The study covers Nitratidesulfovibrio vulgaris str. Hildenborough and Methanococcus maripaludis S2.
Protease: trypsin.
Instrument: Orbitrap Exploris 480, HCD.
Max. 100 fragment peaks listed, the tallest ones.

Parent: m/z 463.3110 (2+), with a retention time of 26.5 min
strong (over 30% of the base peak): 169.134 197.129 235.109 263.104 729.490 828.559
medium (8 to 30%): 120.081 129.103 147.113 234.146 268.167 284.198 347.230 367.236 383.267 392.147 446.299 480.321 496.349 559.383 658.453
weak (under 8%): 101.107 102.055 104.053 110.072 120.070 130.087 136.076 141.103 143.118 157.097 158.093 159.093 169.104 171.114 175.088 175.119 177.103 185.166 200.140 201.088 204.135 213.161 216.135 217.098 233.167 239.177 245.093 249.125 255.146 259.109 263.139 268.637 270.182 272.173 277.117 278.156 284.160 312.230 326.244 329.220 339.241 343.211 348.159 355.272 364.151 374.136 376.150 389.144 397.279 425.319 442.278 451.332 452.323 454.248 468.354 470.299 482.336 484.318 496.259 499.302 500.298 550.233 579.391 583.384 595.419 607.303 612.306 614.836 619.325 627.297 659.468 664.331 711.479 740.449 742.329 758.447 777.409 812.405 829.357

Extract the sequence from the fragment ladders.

The precursor at m/z 463.3110, charge 2+, has a neutral mass of 924.607 Da.

y series, read from the C-terminus, beginning at water plus a proton (19.018):
y1 147.113: +128.095 = K
y2 234.146: +87.033 = S
y3 347.230: +113.084 = L/I
y4 446.299: +99.069 = V
y5 559.383: +113.084 = L/I
y6 658.453: +99.070 = V
y7 729.490: +71.037 = A
y8 828.559: +99.069 = V
From the last y ion up to MH+: 97.06 = P

b series, reading in from the N-terminus, initial value a proton (1.007):
b2 197.129: +196.122 = a gap that fits P + V (order open)
b3 268.167: +71.038 = A
b4 367.236: +99.069 = V
b5 480.321: +113.085 = L/I
b6 579.391: +99.070 = V
Going from the last b ion to the whole peptide (MH+ minus water): 328.21 = an unassigned stretch

Peptide match PVAVLVLSK; calc. mass 924.601 Da. Note that the steps do not separate L from I.

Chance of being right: 0.99
Identified fragments: 101.107 = imm K; 129.103 = y1-H2O; 130.087 = y1-NH3; 143.118 = int(VA-CO); 147.113 = y1; 169.134 = a2; 171.114 = int(VA); 185.166 = int(VL-CO); 197.129 = b2; 213.161 = int(VL); 216.135 = y2-H2O; 234.146 = y2; 268.167 = b3; 270.182 = int(VAV); 284.198 = int(AVL); 312.230 = int(VLV); 326.244 = int(LVL); 329.220 = y3-H2O; 339.241 = a4; 347.230 = y3; 367.236 = b4; 383.267 = int(VAVL); 446.299 = y4; 452.323 = a5; 480.321 = b5; 559.383 = y5; 579.391 = b6; 658.453 = y6; 711.479 = y7-H2O; 729.490 = y7; 828.559 = y8